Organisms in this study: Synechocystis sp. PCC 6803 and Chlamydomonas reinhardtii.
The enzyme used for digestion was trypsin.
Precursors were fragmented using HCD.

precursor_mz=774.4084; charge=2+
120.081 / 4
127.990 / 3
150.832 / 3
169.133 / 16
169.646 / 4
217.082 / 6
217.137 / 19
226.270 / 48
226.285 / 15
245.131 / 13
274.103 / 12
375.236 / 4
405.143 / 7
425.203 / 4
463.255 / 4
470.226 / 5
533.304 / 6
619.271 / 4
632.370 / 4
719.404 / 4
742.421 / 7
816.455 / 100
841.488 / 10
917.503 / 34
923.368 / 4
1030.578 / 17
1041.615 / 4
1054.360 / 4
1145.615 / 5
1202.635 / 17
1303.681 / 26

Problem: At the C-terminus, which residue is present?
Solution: R, that is, arginine.

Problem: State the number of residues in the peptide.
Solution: It has 15 residues.

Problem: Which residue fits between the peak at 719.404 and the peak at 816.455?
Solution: The gap amounts to 97.051; the matching residue is proline (P) at residue mass 97.053.

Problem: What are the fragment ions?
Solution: [(217.137, "a2"), (245.131, "b2"), (274.103, "int TGD"), (375.236, "y3"), (405.143, "int MTGD"), (533.304, "y5"), (632.370, "y6"), (719.404, "y7"), (816.455, "y8"), (917.503, "y9"), (1030.578, "y10"), (1145.615, "y11"), (1202.635, "y12"), (1303.681, "y13")]

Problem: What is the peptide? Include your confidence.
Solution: LMTGDLTPSVGTVTR, probability 0.99

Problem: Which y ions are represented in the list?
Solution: y3, y5, y6, y7, y8, y9, y10, y11, y12 and y13.

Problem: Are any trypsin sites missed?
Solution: No missed cleavages.

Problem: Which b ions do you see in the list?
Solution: b2.

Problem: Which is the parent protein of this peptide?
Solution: ABC transporter domain-containing protein (CHLRE_11g467781v5, A0A2K3D802, Chlamydomonas reinhardtii), residues 425 to 439.